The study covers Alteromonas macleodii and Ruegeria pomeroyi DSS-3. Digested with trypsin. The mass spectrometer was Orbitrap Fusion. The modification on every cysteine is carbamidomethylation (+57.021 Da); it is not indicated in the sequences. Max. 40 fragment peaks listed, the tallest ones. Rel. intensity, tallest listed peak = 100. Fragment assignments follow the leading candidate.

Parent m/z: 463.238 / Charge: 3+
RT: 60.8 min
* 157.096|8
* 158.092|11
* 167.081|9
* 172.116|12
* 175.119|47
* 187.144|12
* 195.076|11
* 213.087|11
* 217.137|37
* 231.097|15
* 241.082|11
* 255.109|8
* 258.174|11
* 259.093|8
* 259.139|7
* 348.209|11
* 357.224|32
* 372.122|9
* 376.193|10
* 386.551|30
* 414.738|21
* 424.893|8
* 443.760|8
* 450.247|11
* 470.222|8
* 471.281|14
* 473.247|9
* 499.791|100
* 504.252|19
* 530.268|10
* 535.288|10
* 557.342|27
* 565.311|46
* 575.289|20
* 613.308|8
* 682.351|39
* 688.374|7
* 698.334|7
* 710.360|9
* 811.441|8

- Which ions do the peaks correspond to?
  y1-NH3 158.092; y1 175.119; a2 231.097; b2-H2O 241.082; b2 259.093; y2-NH3 259.139; y6^2 357.224; b3-H2O 372.122; y7^2 414.738; y8^2 471.281; y9^2 499.791; y5 557.342; y10^2 565.311; y7-NH3 811.441

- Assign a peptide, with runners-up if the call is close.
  {"EEMGLDRPALTR": "secure, 99%"}

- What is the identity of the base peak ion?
  The ion observed at m/z 499.791 is y9^2. It represents the last 9 residues (GLDRPALTR), charge 2+.

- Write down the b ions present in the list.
  b2.

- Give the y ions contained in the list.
  y1, y5, y6, y7, y8, y9 and y10.

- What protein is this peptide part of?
  Peptide/nickel/opine uptake family ABC transporter, permease protein (SPO2996, Q5LP54, Ruegeria pomeroyi), residues 56 to 67.